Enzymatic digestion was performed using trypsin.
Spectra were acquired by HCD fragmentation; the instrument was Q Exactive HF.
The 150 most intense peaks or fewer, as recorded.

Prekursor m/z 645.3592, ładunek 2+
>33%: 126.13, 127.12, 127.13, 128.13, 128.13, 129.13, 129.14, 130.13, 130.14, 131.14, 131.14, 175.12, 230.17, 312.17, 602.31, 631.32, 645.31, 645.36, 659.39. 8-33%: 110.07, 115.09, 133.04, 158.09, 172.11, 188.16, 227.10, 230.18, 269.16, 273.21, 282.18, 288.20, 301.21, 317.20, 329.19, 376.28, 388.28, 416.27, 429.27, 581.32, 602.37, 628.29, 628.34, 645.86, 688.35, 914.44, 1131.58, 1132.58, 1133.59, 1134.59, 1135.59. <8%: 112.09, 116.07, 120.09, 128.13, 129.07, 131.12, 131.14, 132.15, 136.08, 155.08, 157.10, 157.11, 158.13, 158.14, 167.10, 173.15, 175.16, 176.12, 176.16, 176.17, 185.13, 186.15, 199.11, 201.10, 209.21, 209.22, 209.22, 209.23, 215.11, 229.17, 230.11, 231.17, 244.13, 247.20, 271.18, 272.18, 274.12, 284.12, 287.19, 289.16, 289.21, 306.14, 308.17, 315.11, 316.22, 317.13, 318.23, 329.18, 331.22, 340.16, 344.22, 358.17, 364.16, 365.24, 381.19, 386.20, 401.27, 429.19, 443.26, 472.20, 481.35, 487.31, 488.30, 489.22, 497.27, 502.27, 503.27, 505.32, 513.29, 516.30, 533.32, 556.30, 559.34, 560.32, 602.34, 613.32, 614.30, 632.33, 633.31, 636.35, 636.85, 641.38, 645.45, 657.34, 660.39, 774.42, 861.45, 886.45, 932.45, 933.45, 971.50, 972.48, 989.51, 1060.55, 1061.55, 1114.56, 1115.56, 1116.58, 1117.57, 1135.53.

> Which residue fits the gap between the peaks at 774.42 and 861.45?
The interval measures 87.03 and matches serine (S), residue mass 87.03.

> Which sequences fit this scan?
[+229.1629]-AQSN[+0.9840]GPEK[+229.1629] (prob. 0.99)

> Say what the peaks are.
y1 at 376.28, y2 at 505.32, y3 at 602.37, y4 at 659.39, y5 at 774.42, y6 at 861.45, y7 at 989.51, b1 at 301.21, b2 at 429.27, b3 at 516.30, b4 at 631.32, b5 at 688.35, b7 at 914.44, y2-18 at 487.31, y4-18 at 641.38, y7-18 at 971.50, y7-17 at 972.48, b4-18 at 613.32, b4-17 at 614.30, a1 at 273.21, a2 at 401.27, a3 at 488.30, a7 at 886.45, parent-18^2 at 636.35, parent-17^2 at 636.85, parent^2 at 645.36, internal GPE at 284.12, intact tag at 230.17, tag reporter at 126.13, tag reporter at 127.12, tag reporter at 127.13, tag reporter at 128.13, tag reporter at 128.13, tag reporter at 128.13, tag reporter at 129.13, tag reporter at 129.14, tag reporter at 130.13, tag reporter at 130.14, tag reporter at 131.14, tag reporter at 131.14, tag reporter at 131.14, tag reporter M+1 at 132.15, intact tag M+1 at 231.17, b4 M+1 at 632.33, parent^2 M+1 at 645.86, y4 M+1 at 660.39